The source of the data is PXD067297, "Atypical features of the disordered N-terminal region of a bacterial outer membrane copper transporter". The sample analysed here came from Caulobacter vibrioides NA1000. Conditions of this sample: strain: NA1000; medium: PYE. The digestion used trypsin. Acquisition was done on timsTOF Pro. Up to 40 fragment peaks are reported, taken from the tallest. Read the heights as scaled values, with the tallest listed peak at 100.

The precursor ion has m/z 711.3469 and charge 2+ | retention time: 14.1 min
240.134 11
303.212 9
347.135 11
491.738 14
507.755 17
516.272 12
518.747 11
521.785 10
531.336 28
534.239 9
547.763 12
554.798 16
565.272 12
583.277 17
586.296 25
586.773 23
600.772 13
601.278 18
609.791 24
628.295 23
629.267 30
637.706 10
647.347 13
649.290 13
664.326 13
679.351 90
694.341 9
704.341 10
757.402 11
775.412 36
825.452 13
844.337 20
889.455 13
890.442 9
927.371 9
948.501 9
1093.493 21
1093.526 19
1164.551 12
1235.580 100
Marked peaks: 303.212 -> y2+ | 775.412 -> y6+ | 889.455 -> y7+ | 518.747 -> y8++ | 1093.526 -> y9+ | 1164.551 -> y10+ | 1235.580 -> y11+ | 757.402 -> y6-H2O+ | 825.452 -> y7-CH4SO+ | 609.791 -> y11-NH3++ | 240.134 -> b3-H2O+ | 629.267 -> b7-H2O+ | 679.351 -> prec-CH4SO++
ID: SVAAGM(ox)NPM(ox)DLKR, probability 0.99
Modifications: oxidation on M6 and oxidation on M9
Formula: C57H100N18O20S2
Calculated monoisotopic mass: 1420.6803 Da
Cleavages seen: 7 of 12
Protein: Chaperonin GroEL (groEL, B8H163)
Order not shown by the fragments: S1-V2, P8-L11, K12-R13